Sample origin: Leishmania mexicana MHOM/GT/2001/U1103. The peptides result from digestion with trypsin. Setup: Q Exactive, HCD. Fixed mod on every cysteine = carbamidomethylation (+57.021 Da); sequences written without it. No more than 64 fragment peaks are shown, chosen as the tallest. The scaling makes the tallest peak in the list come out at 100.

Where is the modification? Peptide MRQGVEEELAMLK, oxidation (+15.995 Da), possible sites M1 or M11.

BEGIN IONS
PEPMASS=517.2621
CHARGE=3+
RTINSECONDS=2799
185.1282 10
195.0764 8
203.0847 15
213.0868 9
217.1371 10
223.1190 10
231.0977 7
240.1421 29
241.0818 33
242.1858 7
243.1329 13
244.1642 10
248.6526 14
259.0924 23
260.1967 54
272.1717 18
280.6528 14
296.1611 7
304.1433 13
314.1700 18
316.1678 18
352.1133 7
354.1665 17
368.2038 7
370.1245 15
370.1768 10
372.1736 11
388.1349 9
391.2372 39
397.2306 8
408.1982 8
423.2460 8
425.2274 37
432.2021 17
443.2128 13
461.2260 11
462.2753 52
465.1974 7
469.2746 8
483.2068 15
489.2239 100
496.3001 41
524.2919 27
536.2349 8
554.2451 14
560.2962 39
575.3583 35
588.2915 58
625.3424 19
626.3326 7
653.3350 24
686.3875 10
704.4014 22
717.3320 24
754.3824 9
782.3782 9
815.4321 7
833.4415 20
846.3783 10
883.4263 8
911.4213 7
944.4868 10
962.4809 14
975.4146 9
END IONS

Localized to M1: M[+15.9949]RQGVEEELAMLK. Compatible with y(4) at 462.2753, b(4) at 489.2239 and b(5) at 588.2915: M1. Not compatible: M11.

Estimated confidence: near certain, 99%
Assigned peaks: 260.1967 is y(2) | 391.2372 is y(3) | 462.2753 is y(4) | 575.3583 is y(5) | 704.4014 is y(6) | 833.4415 is y(7) | 962.4809 is y(8) | 304.1433 is b(2) | 432.2021 is b(3) | 489.2239 is b(4) | 588.2915 is b(5) | 717.3320 is b(6) | 846.3783 is b(7) | 975.4146 is b(8) | 242.1858 is y(2)-H2O | 686.3875 is y(6)-H2O | 815.4321 is y(7)-H2O | 368.2038 is b(3)-CH4SO | 425.2274 is b(4)-CH4SO | 524.2919 is b(5)-CH4SO | 653.3350 is b(6)-CH4SO | 782.3782 is b(7)-CH4SO | 911.4213 is b(8)-CH4SO | 461.2260 is a(4) | 560.2962 is a(5) | 185.1282 is internal-LA | 203.0847 is internal-AM | 231.0977 is internal-EE-CO | 241.0818 is internal-EE-H2O | 243.1329 is internal-EL | 259.0924 is internal-EE | 296.1611 is internal-ELA-H2O | 314.1700 is internal-ELA | 316.1678 is internal-LAM | 354.1665 is internal-EEL-H2O | 370.1245 is internal-EEE-H2O | 372.1736 is internal-EEL | 388.1349 is internal-EEE | 443.2128 is internal-EELA